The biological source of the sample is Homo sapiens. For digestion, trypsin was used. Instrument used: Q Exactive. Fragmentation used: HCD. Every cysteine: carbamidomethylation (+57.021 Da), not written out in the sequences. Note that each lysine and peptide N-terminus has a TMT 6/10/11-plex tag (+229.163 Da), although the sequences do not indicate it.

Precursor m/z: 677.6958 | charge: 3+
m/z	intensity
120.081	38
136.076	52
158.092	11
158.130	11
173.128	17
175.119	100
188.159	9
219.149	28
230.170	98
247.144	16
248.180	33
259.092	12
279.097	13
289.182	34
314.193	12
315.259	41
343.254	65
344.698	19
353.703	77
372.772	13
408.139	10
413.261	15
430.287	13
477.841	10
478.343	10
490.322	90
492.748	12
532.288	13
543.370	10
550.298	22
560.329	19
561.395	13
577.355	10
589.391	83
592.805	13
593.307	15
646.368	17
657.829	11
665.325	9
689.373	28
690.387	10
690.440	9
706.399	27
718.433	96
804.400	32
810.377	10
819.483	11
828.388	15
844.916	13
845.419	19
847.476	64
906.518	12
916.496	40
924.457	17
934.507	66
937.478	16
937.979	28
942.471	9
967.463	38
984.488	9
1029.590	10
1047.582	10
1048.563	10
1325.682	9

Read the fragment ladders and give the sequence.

Precursor m/z 677.6958, charge 3+, neutral mass 2030.066 Da.

y series from the C-terminal end, starting value H2O + H+ (19.018):
y1 175.119: +156.101 = R
y3 430.287: +255.168 = a gap (could be R + V, in either order)
y4 577.355: +147.068 = F
y5 706.399: +129.044 = E
y7 984.488: +278.089 = a gap (could be D + Y, or F + M, or M + M(+15.99), in either order)
Spacing between the final y ion and MH+: 1046.58 = an open gap

The b-ion series, read from the N-terminus, with a start of 1.007 (one proton):
b1 343.254: +342.247 = L/I with the terminal +229.16
b2 490.322: +147.068 = F
b3 589.391: +99.069 = V
b4 718.433: +129.042 = E
b5 847.476: +129.043 = E
b6 934.507: +87.031 = S
b7 1047.582: +113.075 = L/I
b9 1325.682: +278.100 = a gap (could be D + Y, or F + M, in either order)

These singly charged ions give only part of the sequence: LFVEESL[gap 278.100]EF[gap 255.168]R. Read L as L or I.

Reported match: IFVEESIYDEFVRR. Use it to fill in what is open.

The gap of 278.100 is YD, calculated 278.090.
The gap of 255.168 is VR, calculated 255.170.
Peptide mass: 2030.068 Da (calculated).

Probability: 99%
Identified fragments:
imm F 120.081
imm Y 136.076
y(1)-NH3 158.092
y(1) 175.119
int. FV-CO 219.149
cleaved tag 230.170
int. FV 247.144
int. EE 259.092
int. YD 279.097
y(4)²⁺ 289.182
y(2)-NH3 314.193
a(1) 315.259
b(1) 343.254
y(5)-H2O²⁺ 344.698
y(5)²⁺ 353.703
int. YDE 408.139
y(3)-NH3 413.261
y(3) 430.287
b(2) 490.322
y(7)²⁺ 492.748
int. EFVR 532.288
y(4)-NH3 560.329
a(3) 561.395
y(4) 577.355
b(3) 589.391
y(9)²⁺ 592.805
y(9)²⁺ M+1 593.307
y(5)-NH3 689.373
a(4) 690.440
y(5) 706.399
b(4) 718.433
y(6)-NH3 804.400
a(5) 819.483
y(13)²⁺ 844.916
y(13)²⁺ M+1 845.419
b(5) 847.476
a(6) 906.518
b(6)-H2O 916.496
b(6) 934.507
y(7)-NH3 967.463
y(7) 984.488
b(7)-H2O 1029.590
b(7) 1047.582
b(9) 1325.682